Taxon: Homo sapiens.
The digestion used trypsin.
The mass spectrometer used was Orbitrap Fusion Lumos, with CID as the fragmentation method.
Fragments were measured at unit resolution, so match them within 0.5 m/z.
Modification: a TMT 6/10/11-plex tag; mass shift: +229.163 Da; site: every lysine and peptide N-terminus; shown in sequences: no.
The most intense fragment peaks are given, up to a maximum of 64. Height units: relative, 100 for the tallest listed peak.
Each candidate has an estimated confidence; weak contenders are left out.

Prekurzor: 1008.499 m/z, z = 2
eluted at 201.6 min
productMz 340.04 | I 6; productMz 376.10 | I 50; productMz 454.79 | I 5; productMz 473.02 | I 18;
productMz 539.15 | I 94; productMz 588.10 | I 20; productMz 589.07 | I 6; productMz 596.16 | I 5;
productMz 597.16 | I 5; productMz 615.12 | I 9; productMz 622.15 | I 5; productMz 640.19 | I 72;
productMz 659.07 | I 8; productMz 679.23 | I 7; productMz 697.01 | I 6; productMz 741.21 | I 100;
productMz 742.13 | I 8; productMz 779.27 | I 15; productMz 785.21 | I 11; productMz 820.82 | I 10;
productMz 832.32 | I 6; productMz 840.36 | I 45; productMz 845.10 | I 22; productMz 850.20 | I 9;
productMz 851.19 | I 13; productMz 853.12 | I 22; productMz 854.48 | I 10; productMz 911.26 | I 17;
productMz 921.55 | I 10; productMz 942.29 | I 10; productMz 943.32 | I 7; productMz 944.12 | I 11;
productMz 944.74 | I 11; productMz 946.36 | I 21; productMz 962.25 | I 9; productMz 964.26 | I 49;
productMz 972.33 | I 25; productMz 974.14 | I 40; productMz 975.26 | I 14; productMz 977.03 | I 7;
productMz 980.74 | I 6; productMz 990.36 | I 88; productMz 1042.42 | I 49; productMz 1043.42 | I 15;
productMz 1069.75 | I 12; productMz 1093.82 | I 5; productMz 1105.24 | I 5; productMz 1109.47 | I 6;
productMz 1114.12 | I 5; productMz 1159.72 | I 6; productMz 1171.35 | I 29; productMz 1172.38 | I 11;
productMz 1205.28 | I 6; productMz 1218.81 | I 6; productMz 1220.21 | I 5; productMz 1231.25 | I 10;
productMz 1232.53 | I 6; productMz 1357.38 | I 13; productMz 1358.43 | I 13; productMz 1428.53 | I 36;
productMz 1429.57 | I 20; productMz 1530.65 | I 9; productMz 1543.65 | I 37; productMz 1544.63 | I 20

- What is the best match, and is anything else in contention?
  VWGNVGTVEWADPIED (prob. 99%)

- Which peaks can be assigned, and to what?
  376.10 [y3], 473.02 [y4], 588.10 [y5], 589.07 [y5 iso1], 659.07 [y6], 785.21 [b5], 845.10 [y7], 974.14 [y8], 975.26 [y8 iso1], 1042.42 [b8], 1043.42 [b8 iso1], 1171.35 [b9], 1172.38 [b9 iso1], 1231.25 [y11], 1357.38 [b10], 1358.43 [b10 iso1], 1428.53 [b11], 1429.57 [b11 iso1], 1543.65 [b12], 1544.63 [b12 iso1]

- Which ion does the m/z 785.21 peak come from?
  Peak at m/z 785.21, assigned b5: the first 5 residues (VWGNV), charge 1+.

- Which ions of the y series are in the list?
  y3, y4, y5, y6, y7, y8 and y11.

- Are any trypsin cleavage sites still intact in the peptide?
  Missed cleavages: none.